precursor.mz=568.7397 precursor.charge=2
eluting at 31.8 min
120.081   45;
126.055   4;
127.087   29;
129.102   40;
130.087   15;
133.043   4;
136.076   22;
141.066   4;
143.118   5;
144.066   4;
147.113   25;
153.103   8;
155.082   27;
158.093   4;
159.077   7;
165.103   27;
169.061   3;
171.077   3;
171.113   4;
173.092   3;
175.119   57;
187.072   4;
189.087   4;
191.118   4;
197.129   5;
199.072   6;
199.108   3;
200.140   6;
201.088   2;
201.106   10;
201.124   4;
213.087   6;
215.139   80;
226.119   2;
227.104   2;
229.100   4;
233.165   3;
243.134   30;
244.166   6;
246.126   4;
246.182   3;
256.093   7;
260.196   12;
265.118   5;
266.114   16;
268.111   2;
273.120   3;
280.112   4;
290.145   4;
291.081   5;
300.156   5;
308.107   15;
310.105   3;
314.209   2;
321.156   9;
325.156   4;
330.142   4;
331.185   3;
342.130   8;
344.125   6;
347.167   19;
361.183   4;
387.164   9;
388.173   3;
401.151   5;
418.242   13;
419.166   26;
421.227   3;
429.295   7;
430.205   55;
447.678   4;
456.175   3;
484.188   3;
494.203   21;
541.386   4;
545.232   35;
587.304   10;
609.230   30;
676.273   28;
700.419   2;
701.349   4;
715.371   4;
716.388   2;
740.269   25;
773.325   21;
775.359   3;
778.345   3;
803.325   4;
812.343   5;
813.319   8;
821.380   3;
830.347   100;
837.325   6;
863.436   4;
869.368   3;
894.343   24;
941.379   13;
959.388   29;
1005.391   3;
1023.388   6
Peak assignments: y1+ (175.12) | y2+ (290.15) | y3+ (347.17) | y4+ (494.20) | y5+ (609.23) | y6+ (740.27) | y7+ (837.33) | y7++ (419.17) | y8+ (894.34) | y8++ (447.68) | y9+ (1023.39) | b2+ (243.13) | b3+ (300.16) | y1-NH3+ (158.09) | y2-NH3+ (273.12) | y3-NH3+ (330.14) | y4-CH4SO+ (430.21) | y5-CH4SO+ (545.23) | y6-CH4SO+ (676.27) | y7-CH4SO+ (773.33) | y7-CH4SO++ (387.16) | y8-CH4SO+ (830.35) | y9-CH4SO+ (959.39) | a2+ (215.14) | int(PMD) (344.13) | int(GPMD) (401.15)
Rank 1: IEGPMDM(ox)GDR
Reliability: confident, 99%
Not ruled out: none
Mods: oxidation on M7 | Calculated mass: 1135.4638 Da | Mass error: +0.9 ppm | Bonds covered: 9 of 9 | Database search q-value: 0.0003 | From protein: methylaspartate ammonia-lyase (TDE_2235, Q73KI3) | Neutral mass: 1135.465 Da

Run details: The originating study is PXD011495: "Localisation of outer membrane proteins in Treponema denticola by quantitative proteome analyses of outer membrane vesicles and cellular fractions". The sample derives from Treponema denticola ATCC 35405. The proteins had been digested by trypsin. Peptides were fragmented with HCD and the spectra were recorded on Q Exactive.